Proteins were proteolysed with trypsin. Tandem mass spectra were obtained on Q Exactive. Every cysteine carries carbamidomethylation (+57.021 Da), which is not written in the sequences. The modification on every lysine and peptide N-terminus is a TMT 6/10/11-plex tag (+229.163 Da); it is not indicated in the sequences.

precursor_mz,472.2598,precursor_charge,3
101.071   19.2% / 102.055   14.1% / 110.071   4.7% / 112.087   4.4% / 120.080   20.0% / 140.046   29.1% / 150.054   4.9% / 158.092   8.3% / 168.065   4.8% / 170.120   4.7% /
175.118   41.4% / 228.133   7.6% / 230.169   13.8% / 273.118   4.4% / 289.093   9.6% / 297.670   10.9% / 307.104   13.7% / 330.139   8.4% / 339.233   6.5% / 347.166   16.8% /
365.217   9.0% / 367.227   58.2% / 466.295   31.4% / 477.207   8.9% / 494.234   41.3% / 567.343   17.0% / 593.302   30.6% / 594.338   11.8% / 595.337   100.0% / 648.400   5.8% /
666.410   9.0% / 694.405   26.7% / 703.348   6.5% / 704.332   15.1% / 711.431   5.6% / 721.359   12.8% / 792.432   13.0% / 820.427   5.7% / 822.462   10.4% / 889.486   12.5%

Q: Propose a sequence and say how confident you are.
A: HVEVQVFGDR - very strong

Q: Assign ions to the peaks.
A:
mz,ion
595.34,b3
367.23,b1
175.12,y1
494.23,y4
466.30,b2
593.30,y5
694.41,b4
120.08,Imm-F
101.07,Imm-Q
567.34,a3
347.17,y3
704.33,y6-NH3
102.06,Imm-E
230.17,cleaved tag
721.36,y6
822.46,b5
666.41,a4
477.21,y4-NH3
330.14,y3-NH3
158.09,y1-NH3
228.13,int. VQ
339.23,a1
703.35,y6-H2O
820.43,y7
110.07,Imm-H
112.09,Imm-R-NH3
273.12,y2-NH3

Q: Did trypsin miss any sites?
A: No missed cleavages.